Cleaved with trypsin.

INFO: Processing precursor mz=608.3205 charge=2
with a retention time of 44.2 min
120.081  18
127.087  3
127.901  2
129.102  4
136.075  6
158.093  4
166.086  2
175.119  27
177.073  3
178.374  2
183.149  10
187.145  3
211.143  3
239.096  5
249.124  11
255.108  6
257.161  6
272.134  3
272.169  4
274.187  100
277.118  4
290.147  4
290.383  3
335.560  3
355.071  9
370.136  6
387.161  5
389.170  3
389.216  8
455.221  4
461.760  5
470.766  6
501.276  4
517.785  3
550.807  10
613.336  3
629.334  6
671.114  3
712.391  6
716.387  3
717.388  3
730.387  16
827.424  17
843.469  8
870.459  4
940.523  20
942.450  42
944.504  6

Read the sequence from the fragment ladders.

Charge 2+ and m/z 608.3205 put the neutral mass of the precursor at 1214.626 Da.

The y-ion series, read from the C-terminus, with a start of 19.018 (water plus a proton):
y1 175.119: +156.101 = R
y2 274.187: +99.068 = V
y3 389.216: +115.029 = D
y ion 716.387: +327.171 = unidentified residues
y ion 944.504: +228.117 = maybe D + L/I, or E + V; order not shown
What remains between the final y ion and the whole peptide (MH+)? 271.13 = maybe D + R; order not shown

b series, read from the N-terminus, beginning at a proton (1.007):
b2 272.134: +271.127 = maybe D + R; order not shown
b3 387.161: +115.027 = D
b5 613.336: +226.175 = possibly L/I + L/I
b6 712.391: +99.055 = V
b7 827.424: +115.033 = D
b8 942.450: +115.026 = D
What remains between the final b ion and the whole peptide (MH+, less water)? 255.17 = maybe R + V; order not shown

b 387.161 plus y 716.387 differs from the neutral mass plus two protons by 113.09 = L/I
b 613.336 plus y 716.387 differs from the neutral mass plus two protons by 113.08 = L/I

Partial sequence: {271.127}DLLVDDVR. Read L as L or I.

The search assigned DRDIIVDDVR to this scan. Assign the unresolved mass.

271.127 Da is DR, whose residues add up to 271.128.
Whole peptide: calculated 1214.626 Da, measured 1214.626.

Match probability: 0.99
Peak identities:
158.093  y1-NH3
175.119  y1
255.108  b2-NH3
257.161  y2-NH3
272.134  b2
274.187  y2
370.136  b3-NH3
387.161  b3
389.216  y3
550.807  y9²⁺
613.336  b5
712.391  b6
716.387  y6
827.424  b7
942.450  b8
944.504  y8